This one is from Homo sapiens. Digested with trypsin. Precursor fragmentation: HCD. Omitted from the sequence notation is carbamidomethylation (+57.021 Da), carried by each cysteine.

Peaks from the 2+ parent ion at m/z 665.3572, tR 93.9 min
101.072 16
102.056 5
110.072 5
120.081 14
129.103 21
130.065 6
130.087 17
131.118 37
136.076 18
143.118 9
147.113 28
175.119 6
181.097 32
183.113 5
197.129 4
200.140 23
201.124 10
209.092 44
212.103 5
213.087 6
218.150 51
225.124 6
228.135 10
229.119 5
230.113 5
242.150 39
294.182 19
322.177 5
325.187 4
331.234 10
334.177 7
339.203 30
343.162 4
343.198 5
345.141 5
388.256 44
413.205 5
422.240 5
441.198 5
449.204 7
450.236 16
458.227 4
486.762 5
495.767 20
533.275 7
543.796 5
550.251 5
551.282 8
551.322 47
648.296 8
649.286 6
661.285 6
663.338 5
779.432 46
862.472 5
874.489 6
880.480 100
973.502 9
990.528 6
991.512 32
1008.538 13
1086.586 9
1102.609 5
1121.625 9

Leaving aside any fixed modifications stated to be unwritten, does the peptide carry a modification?
Yes, the peptide is modified: cyclisation to pyroglutamate on the N-terminus.

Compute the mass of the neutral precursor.
1328.700 Da [(m/z − 1.00728) × 2].

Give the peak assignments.
mz,ion
147.113,y1
218.150,y2
331.234,y3
388.256,y4
551.322,y5
779.432,y7
880.480,y8
1008.538,y9
1121.625,y10
209.092,b2
322.177,b3
450.236,b4
551.282,b5
129.103,y1-18
130.087,y1-17
200.140,y2-18
201.124,y2-17
862.472,y8-18
990.528,y9-18
991.512,y9-17
495.767,y9-18^2+
533.275,b5-18
648.296,b6-18
649.286,b6-17
181.097,a2
294.182,a3
422.240,a4
212.103,int. QT-18
229.119,int. DI
230.113,int. QT
242.150,int. LQ
325.187,int. LQT-18
334.177,int. IYG
339.203,int. PLQ
343.198,int. LQT
345.141,int. QTD
449.204,int. DIYG
458.227,int. LQTD
101.072,imm. Q
136.076,imm. Y

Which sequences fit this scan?
(pyro)-QPLQTDIYGLAK, probability 0.99

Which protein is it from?
Ceramide synthase 3 (CERS3, Q8IU89), residues 93 to 104.

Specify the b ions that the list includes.
b2, b3, b4 and b5.

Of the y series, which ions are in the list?
y1, y2, y3, y4, y5, y7, y8, y9 and y10.

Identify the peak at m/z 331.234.
What appears at m/z 331.234 is y3, namely the last 3 residues (LAK), charge 1+.